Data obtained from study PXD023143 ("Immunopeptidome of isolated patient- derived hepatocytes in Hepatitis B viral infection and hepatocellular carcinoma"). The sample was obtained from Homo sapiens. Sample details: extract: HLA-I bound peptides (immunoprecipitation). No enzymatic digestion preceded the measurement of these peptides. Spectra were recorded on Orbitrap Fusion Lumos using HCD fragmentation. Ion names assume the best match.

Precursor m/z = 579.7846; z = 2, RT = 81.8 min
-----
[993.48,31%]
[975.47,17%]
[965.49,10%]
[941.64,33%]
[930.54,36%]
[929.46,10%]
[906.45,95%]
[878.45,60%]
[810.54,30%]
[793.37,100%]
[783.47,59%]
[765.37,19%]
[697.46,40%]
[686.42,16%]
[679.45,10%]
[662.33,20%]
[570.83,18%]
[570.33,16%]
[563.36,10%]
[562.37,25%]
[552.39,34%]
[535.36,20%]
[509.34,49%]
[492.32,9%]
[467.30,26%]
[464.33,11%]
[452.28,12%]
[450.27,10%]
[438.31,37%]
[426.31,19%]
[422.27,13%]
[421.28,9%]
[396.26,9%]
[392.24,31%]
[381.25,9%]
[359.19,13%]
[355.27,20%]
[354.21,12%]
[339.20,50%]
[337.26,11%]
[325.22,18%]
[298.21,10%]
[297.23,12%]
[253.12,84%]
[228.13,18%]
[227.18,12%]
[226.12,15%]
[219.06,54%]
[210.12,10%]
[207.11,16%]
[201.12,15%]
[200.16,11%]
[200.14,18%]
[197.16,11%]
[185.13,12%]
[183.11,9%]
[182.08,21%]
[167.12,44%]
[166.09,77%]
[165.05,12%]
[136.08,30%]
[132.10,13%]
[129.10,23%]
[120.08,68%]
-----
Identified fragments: {"120.08": "imm F", "166.09": "y1", "253.12": "y2", "662.33": "b5", "765.37": "a6", "793.37": "b6", "878.45": "a7", "906.45": "b7", "929.46": "y7", "965.49": "a8", "975.47": "b8-H2O", "993.48": "b8"}
Hits:
#1 TQREFMLSF (confidence 99%)
Molecular formula: C52H79N13O15S
Calculated mass: 1157.5539 Da
Share of listed intensity explained: 35%
Bond coverage: 5 of 8
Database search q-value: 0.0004
Protein match: SWI/SNF-related matrix-associated actin-dependent regulator of chromatin subfamily D member 1 (SMARCD1, Q96GM5)
Species: Homo sapiens
Observed mass: 1157.555 Da
Order not shown by the fragments: T1-Q2, R3-F5